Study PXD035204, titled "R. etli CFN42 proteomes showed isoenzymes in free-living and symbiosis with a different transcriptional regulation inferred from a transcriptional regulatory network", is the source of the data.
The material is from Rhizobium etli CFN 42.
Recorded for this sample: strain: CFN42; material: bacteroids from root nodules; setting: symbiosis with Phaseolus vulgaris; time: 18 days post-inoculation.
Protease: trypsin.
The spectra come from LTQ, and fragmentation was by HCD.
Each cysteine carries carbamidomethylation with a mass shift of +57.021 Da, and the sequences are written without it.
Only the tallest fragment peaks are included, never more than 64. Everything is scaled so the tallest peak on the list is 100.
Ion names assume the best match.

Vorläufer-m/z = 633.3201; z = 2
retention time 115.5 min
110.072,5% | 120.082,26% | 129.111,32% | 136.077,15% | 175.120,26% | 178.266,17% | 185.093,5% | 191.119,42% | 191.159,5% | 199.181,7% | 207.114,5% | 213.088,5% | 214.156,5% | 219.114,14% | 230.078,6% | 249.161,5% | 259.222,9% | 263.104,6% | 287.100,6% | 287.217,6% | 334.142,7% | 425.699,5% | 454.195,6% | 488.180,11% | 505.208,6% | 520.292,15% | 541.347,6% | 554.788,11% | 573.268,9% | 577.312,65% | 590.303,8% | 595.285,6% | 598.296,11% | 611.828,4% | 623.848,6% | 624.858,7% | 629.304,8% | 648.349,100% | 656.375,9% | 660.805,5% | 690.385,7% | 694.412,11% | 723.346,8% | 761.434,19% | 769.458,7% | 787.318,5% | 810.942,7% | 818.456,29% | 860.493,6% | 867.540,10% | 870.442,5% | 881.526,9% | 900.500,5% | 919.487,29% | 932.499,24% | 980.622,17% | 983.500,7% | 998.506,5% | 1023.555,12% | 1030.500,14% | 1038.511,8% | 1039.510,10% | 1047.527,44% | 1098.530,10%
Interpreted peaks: y6 = 648.349 | y5 = 577.312 | y10 = 1047.527 | a2 = 191.119 | y8 = 818.456 | immonium F = 120.082 | y1 = 175.120 | y9 = 932.499 | y7 = 761.434 | y4 = 520.292 | y10-17 = 1030.500 | b2 = 219.114 | b5-17 = 488.180 | b3 = 334.142 | int DNG = 287.100 | b5 = 505.208 | int FD = 263.104 | int DN = 230.078
Candidate: AFDNGLAGPFTR
P(correct): 99%
Other candidates: none in contention
Modified residues: none
Formula: C57H84N16O17
Theoretical neutral mass: 1264.6200 Da
Precursor mass error: +4.4 ppm
Intensity explained: 53%
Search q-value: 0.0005
Protein match: Polysialic acid capsule expression protein (kpsF, Q2K4C1)
Species: Rhizobium etli